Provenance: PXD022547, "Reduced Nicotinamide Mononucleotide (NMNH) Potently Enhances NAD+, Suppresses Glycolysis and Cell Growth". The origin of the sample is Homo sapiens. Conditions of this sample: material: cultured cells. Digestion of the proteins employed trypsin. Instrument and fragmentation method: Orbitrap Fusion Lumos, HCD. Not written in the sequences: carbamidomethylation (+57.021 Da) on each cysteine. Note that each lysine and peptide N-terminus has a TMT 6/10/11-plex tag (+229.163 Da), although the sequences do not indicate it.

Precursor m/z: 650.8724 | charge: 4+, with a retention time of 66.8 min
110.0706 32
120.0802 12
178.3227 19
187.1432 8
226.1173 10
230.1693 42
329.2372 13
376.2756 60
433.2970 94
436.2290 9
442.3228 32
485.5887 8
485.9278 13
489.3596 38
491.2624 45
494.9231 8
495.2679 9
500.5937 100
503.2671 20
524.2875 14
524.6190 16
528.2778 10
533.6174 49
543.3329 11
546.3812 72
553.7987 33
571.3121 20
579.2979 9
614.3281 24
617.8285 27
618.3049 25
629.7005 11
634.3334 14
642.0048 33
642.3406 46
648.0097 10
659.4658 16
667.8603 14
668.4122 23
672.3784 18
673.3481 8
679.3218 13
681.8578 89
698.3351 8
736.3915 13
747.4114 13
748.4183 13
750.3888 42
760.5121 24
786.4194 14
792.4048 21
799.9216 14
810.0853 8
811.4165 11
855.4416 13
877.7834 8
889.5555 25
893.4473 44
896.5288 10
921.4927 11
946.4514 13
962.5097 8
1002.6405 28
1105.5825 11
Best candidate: GTN[+0.9840]DMKQQHVIETLIGK (95%)
Chemical formula: C105[13C]12H197N26[15N]3O34S
Precursor error: -0.3 ppm
Cleavages seen: 12 of 16
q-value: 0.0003
Source protein: T-complex protein 1 subunit epsilon (CCT5, P48643)
Order taken from the database: G1-N3, D4-K6
Peak labels:
110.0706 32 imm(H)
120.0802 12 ?
178.3227 19 ?
187.1432 8 ?
226.1173 10 ?
230.1693 42 intact tag
329.2372 13 ?
376.2756 60 y1+
433.2970 94 y2+
436.2290 9 ?
442.3228 32 ?
485.5887 8 ?
485.9278 13 ?
489.3596 38 ?
491.2624 45 ?
494.9231 8 ?
495.2679 9 ?
500.5937 100 b9+++
503.2671 20 b3+
524.2875 14 ?
524.6190 16 ?
528.2778 10 ?
533.6174 49 b10+++
543.3329 11 ?
546.3812 72 y3+
553.7987 33 b6++
571.3121 20 b11+++
579.2979 9 ?
614.3281 24 b12+++
617.8285 27 b7++
618.3049 25 ?
629.7005 11 ?
634.3334 14 ?
642.0048 33 ?
642.3406 46 ?
648.0097 10 b13+++
659.4658 16 y4+
667.8603 14 ?
668.4122 23 ?
672.3784 18 ?
673.3481 8 b8-NH3++
679.3218 13 ?
681.8578 89 b8++
698.3351 8 ?
736.3915 13 ?
747.4114 13 ?
748.4183 13 ?
750.3888 42 b9++
760.5121 24 y5+
786.4194 14 ?
792.4048 21 ?
799.9216 14 b10++
810.0853 8 ?
811.4165 11 ?
855.4416 13 ?
877.7834 8 ?
889.5555 25 y6+
893.4473 44 ?
896.5288 10 ?
921.4927 11 ?
946.4514 13 ?
962.5097 8 b13-H2O++
1002.6405 28 y7+
1105.5825 11 ?